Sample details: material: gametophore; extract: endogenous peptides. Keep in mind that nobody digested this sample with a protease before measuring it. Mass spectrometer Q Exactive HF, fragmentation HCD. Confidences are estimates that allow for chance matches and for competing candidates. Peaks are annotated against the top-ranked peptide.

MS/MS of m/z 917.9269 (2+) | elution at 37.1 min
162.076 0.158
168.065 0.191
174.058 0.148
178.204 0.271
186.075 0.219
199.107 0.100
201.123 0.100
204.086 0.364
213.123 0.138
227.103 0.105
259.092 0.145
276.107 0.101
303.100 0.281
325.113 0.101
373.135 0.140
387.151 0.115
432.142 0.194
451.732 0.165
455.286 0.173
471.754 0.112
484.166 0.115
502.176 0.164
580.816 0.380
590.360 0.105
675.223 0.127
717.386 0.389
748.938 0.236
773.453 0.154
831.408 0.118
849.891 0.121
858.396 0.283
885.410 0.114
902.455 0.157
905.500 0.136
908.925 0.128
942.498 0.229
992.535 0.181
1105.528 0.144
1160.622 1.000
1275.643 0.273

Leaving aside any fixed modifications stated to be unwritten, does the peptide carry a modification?
Yes, it carries acetylation on the N-terminus.

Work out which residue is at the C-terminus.
The residue is threonine (T).

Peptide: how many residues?
Length: 16 residues.

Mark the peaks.
174.058	b1
201.123	y2-H2O
259.092	int(EE)
303.100	b2
373.135	int(EQD)
387.151	int(EEQ)
432.142	b3
502.176	int(EEQD)
580.816	y11 2+
590.360	y5
675.223	b5
858.396	b15 2+
905.500	y8
908.925	p-H2O 2+
992.535	y9
1160.622	y11
1275.643	y12

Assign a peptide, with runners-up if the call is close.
{"[+42.0106]-MEEQDPASSIDRSKVT": 0.99}

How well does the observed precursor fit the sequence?
Referenced to the computed m/z of 917.9280, the error is -1.2 ppm.

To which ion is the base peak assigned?
The m/z 1160.622 peak is y11, meaning the last 11 residues (PASSIDRSKVT), charge 1+.